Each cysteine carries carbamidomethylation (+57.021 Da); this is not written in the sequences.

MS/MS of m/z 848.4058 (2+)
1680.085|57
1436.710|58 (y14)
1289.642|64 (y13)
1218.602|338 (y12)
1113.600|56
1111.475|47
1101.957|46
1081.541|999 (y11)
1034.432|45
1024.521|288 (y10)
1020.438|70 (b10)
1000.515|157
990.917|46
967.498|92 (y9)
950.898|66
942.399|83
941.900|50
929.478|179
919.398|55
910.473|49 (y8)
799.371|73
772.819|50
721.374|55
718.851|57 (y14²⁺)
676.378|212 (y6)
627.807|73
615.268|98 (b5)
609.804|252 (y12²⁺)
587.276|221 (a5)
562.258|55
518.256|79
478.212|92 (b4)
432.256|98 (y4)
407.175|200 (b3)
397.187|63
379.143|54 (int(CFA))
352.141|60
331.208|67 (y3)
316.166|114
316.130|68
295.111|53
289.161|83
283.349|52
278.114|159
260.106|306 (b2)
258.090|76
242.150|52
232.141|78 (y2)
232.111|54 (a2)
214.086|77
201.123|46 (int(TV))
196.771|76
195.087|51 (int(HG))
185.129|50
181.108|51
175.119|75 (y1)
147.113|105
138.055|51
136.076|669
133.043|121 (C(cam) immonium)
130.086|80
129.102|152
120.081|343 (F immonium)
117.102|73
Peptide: VCFAHGGGSFPFTVGR
Conf.: 99%
Competing matches: -
Cleavages seen: 12 of 15; Protein match: 2-amino-3-carboxymuconate-6-semialdehyde decarboxylase (acmsd, A0A8C4F9M6); Taxon: Dicentrarchus labrax

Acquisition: Source species: Dicentrarchus labrax. Recorded for this sample: material: liver; time: 85 days of feeding. Digestion protease: trypsin. Instrument of acquisition: Q Exactive.